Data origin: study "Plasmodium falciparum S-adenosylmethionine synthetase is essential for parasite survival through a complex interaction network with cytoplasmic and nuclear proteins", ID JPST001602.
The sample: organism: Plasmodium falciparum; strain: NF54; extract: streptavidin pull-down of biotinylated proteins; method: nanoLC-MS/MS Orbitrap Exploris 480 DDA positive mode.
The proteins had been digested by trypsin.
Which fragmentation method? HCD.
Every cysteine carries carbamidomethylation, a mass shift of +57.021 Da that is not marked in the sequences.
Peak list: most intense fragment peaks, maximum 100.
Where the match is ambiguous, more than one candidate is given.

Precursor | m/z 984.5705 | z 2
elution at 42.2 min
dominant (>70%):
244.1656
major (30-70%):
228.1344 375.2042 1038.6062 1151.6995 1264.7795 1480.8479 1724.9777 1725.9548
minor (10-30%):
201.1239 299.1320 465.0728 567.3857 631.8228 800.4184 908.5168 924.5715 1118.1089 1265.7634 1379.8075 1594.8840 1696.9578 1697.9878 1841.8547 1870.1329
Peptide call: INFLTDILNSNRPLIPK (99%)
Modified residues: none
Chemical formula: C90H150N24O25
Error: +3.1 ppm
Share of listed intensity explained: 69%
Bonds covered: 10 of 16
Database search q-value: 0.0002
Stretches of unproven order: I1-N2, S10-R12, P13-I15, P16-K17
Peak identities: 244.1656 y2 +PK, 567.3857 y5 +PLI, 924.5715 y8 +SNR, 1038.6062 y9 +N, 1151.6995 y10 +L, 1264.7795 y11 +I, 1379.8075 y12 +D, 1480.8479 y13 +T, 228.1344 b2 +IN, 375.2042 b3 +F, 1724.9777 b15, 800.4184 b7-NH3, 1594.8840 b14-NH3